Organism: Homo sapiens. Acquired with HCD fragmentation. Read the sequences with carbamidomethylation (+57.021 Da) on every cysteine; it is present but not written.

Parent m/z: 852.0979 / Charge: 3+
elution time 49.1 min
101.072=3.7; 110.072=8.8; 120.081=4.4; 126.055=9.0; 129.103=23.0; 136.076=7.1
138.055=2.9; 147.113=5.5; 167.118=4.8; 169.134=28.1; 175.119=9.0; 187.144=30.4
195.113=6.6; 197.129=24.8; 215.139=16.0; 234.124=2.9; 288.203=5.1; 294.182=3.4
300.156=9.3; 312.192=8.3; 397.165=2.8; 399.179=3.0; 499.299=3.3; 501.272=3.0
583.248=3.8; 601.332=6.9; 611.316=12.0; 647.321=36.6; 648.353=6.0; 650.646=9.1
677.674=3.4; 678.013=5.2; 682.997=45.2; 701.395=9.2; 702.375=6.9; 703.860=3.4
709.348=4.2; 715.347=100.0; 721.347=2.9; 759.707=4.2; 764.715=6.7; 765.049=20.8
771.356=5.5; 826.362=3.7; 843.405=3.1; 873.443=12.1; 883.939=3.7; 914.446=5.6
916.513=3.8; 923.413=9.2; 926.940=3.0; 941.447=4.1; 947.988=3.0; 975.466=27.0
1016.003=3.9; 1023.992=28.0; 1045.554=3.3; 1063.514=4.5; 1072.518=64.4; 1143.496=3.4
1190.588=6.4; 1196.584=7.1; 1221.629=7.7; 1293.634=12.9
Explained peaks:
- 175.119: y_1
- 288.203: y_2
- 499.299: y_4
- 701.395: y_6
- 873.443: y_8
- 501.272: y_9^2
- 1221.629: y_11
- 611.316: y_11^2
- 926.940: y_18^2
- 975.466: y_19^2
- 1023.992: y_20^2
- 1072.518: y_21^2
- 215.139: b_2
- 312.192: b_3
- 1190.588: b_24^2
- 1063.514: y_21-H2O^2
- 197.129: b_2-H2O
- 294.182: b_3-H2O
- 187.144: a_2
- 300.156: TTP internal
- 136.076: imm. Y
Proposed sequence: TIPVPPPSGEGVSN(+0.98)GYKGDTTPNLR
Certainty: 99%
Lower-ranked matches: none
Precursor error: +0.3 ppm
Protein's organism: Homo sapiens
Observed mass: 2553.272 Da
Order not fixed by the main ion series: T1-I2, S8-N14, G15-Y16, G18-D19, P22-N23